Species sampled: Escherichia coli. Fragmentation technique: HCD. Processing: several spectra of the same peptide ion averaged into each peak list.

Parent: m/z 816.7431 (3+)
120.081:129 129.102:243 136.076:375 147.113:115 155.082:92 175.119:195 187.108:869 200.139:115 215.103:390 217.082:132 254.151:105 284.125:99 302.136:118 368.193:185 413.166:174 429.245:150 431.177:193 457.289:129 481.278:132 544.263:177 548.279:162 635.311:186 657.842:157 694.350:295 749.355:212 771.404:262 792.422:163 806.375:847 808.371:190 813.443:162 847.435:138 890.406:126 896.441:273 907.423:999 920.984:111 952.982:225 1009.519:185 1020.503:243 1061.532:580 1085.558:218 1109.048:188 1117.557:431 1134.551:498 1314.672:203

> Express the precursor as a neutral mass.
2447.207 Da [(m/z − 1.00728) × 3].

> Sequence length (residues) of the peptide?
23 residues long.

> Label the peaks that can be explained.
175.119 (y(1) +R), 548.279 (y(5)), 635.311 (y(6) +S), 749.355 (y(7) +N), 806.375 (y(8) +G), 907.423 (y(9) +T), 1020.503 (y(10) +L), 1134.551 (y(11) +N), 694.350 (y(14)++ +PGV), 896.441 (y(17)++ +RTM(ox)), 952.982 (y(18)++ +I), 1009.519 (y(19)++ +I), 1117.557 (y(21)++ +SE), 215.103 (b(2) +DV), 302.136 (b(3) +S), 431.177 (b(4) +E), 544.263 (b(5) +I), 813.443 (b(7) +IR), 1061.532 (b(9) +TM(ox)), 1314.672 (b(12) +PGV), 657.842 (b(12)++), 771.404 (b(14)++ +NL), 920.984 (y(18)-CH4SO++), 1085.558 (y(21)-CH4SO++), 1109.048 (y(21)-NH3++), 284.125 (b(3)-H2O), 413.166 (b(4)-H2O), 187.108 (a(2)), 155.082 (internal-PG), 217.082 (internal-SE), 254.151 (internal-PGV), 368.193 (internal-PGVN), 481.278 (internal-PGVNL)

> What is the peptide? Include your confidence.
DVSEIIRTM(ox)PGVNLTGNSTSGQR
ID confidence: very strong

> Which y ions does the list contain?
y1, y5, y6, y7, y8, y9, y10, y11, y14, y17, y18, y19 and y21.

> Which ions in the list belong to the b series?
b2, b3, b4, b5, b7, b9, b12 and b14.